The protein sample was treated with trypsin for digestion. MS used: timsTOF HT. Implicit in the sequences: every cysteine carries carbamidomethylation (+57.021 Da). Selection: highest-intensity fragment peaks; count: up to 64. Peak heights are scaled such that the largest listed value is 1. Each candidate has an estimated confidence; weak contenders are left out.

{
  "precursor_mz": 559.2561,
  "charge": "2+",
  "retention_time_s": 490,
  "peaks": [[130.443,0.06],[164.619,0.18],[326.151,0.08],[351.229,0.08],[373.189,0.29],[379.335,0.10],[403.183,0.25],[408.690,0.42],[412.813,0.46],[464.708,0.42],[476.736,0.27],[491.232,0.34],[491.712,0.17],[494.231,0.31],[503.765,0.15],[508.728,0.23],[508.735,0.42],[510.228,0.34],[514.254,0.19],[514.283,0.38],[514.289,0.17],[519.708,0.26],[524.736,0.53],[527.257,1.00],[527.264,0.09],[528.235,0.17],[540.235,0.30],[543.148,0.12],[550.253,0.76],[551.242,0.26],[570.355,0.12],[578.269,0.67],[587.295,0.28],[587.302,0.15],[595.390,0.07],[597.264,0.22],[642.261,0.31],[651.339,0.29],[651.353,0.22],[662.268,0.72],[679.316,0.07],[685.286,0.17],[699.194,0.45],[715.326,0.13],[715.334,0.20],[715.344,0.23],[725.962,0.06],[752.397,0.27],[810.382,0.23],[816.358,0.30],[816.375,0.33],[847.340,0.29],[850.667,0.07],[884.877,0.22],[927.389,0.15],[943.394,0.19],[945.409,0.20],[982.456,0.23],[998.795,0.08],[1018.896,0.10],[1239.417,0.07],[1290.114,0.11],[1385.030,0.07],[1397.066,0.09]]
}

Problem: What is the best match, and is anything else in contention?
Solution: TAETHGM[Oxidation]AQR (almost certain)

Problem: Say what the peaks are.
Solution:
- b4, 403.183
- y7^2, 408.690
- y8-NH3^2, 464.708
- y9-CH4SO^2, 476.736
- y9^2, 508.735
- p-CH4SO^2, 527.257
- b5, 540.235
- p-H2O^2, 550.253
- y5, 578.269
- b6, 597.264
- y6, 715.334
- y7, 816.375
- b9, 943.394
- y8, 945.409